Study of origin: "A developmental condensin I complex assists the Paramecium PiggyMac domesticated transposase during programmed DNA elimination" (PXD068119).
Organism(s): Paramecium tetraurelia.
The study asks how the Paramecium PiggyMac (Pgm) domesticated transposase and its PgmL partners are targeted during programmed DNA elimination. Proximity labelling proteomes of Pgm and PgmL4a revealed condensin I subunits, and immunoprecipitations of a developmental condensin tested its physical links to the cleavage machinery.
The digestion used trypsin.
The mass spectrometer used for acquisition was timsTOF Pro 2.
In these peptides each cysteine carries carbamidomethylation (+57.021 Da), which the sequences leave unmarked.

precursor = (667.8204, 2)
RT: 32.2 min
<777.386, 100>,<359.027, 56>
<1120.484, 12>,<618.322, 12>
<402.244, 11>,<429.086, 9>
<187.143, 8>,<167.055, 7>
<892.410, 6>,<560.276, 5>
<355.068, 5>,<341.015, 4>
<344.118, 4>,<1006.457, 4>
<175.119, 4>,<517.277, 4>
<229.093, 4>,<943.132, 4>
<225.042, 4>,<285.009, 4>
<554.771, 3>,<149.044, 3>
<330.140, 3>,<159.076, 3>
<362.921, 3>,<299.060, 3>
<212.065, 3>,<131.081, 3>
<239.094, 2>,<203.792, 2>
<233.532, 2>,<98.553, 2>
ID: LTNNDPYDNIR (prob. 99%)
PTMs: none | Molecular formula: C56H87N17O21 | Matched intensity: 54% | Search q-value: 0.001
Peaks accounted for: y1+ at 175.119, a2+ at 187.143, NN internal at 229.093, TNN internal at 330.140, NND internal at 344.118, y3+ at 402.244, y4+ at 517.277, y6+ at 777.386, y7+ at 892.410, y8+ at 1006.457, y9+ at 1120.484